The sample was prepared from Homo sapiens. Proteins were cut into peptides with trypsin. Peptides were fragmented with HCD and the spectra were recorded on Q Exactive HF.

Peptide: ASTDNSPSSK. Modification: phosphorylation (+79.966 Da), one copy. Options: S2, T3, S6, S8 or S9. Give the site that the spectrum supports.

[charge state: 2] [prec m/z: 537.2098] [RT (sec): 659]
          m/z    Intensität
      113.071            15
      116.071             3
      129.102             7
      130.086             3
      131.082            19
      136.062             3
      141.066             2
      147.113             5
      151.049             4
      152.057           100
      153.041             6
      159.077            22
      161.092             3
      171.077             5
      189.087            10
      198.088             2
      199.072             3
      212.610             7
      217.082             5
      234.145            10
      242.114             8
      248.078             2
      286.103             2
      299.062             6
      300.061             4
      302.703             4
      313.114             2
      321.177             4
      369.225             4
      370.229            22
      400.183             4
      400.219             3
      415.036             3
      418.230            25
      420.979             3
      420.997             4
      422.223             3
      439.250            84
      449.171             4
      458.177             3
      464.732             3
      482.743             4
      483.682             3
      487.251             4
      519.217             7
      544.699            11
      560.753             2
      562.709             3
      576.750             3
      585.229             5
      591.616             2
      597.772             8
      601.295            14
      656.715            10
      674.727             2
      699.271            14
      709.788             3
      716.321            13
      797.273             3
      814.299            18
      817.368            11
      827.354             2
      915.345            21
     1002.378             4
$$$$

With the modification at S6, the peptide reads ASTDNS[+79.9663]PSSK. Placement on S6 fits y3+ at 321.177 and y4+ at 418.230; placement on S8 does not. Modification at S6 explains y5+ at 585.229, y6+ at 699.271 and y7+ at 814.299; modification at T3 does not. It is S6, and not S9, that fits y2+ at 234.145, y3+ at 321.177 and y4+ at 418.230.

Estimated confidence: high
Ion assignments: 129.102 y1-H2O+; 130.086 y1-NH3+; 131.082 a2+; 141.066 b2-H2O+; 147.113 y1+; 159.077 b2+; 234.145 y2+; 242.114 b3-H2O+; 321.177 y3+; 400.219 y4-H2O+; 418.230 y4+; 449.171 y8-H2O++; 458.177 y8++; 487.251 y5-H3PO4+; 585.229 y5+; 601.295 y6-H3PO4+; 699.271 y6+; 716.321 y7-H3PO4+; 797.273 y7-NH3+; 814.299 y7+; 817.368 y8-H3PO4+; 915.345 y8+; 1002.378 y9+